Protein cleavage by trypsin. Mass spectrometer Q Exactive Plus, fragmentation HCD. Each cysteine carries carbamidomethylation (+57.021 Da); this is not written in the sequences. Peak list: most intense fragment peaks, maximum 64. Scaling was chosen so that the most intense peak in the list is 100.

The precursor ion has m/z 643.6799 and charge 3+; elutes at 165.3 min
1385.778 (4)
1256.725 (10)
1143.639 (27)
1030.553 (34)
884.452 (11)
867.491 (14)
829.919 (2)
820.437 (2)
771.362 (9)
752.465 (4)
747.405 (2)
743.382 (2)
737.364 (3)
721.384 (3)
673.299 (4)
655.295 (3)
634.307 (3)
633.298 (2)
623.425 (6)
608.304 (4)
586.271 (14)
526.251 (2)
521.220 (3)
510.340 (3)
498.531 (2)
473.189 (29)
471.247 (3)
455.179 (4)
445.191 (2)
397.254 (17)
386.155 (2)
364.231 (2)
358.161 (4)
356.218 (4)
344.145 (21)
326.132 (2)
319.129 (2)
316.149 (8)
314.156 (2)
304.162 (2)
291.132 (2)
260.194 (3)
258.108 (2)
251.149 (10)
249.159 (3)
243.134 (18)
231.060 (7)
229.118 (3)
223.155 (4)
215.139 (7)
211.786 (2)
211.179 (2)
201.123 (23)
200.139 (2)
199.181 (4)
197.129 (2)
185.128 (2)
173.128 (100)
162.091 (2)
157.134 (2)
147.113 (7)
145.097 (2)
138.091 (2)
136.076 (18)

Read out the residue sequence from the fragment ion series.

Precursor at m/z 643.6799 and 3+, hence neutral mass 1928.018 Da.

y series, reading in from the C-terminus, initial value water plus a proton (19.018):
y1 147.113: +128.095 = K
y2 260.194: +113.081 = L/I
y3 397.254: +137.060 = H
y4 510.340: +113.086 = L/I
y5 623.425: +113.085 = L/I
y6 752.465: +129.040 = E
y7 867.491: +115.026 = D
y8 1030.553: +163.062 = Y
y9 1143.639: +113.086 = L/I
y10 1256.725: +113.086 = L/I
y11 1385.778: +129.053 = E
Last y ion to whole peptide (MH+): 543.25 = a gap (residues unknown)

With a proton (1.007) as the starting point, the b ladder from the N-terminus reads:
b2 201.123: +200.116 = a gap, perhaps L/I + S, or T + V
b3 316.149: +115.026 = D
b 673.299: +357.150 = a gap (residues unknown)

Joining the ladders at b 316.149 and y 1385.778: 228.11 = a gap, perhaps D + L/I, or E + V, or M + P, or N + N

That gives <200.116>D<228.11>ELLYDELLHLK; these steps do not settle the rest. L = Leu or Ile.

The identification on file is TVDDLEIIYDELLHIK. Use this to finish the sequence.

200.116 = TV (calculated 200.116)
228.11 = DL (calculated 228.111)
Total: 1928.014 Da calculated, 1928.018 Da from the precursor.

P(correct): 99%
Assigned peaks: 136.076 imm. Y | 147.113 y1 | 173.128 a2 | 201.123 b2 | 215.139 int. LE-CO | 223.155 int. LH-CO | 229.118 int. DL | 231.060 int. DD | 243.134 int. LE | 251.149 int. LH | 260.194 y2 | 316.149 b3 | 344.145 int. DDL | 356.218 int. LEI | 358.161 int. DLE | 364.231 int. LLH | 397.254 y3 | 471.247 int. DLEI | 473.189 int. DDLE | 510.340 y4 | 521.220 int. IYDE | 526.251 b5-H2O | 623.425 y5 | 655.295 b6-H2O | 673.299 b6 | 752.465 y6 | 867.491 y7 | 1030.553 y8 | 1143.639 y9 | 1256.725 y10 | 1385.778 y11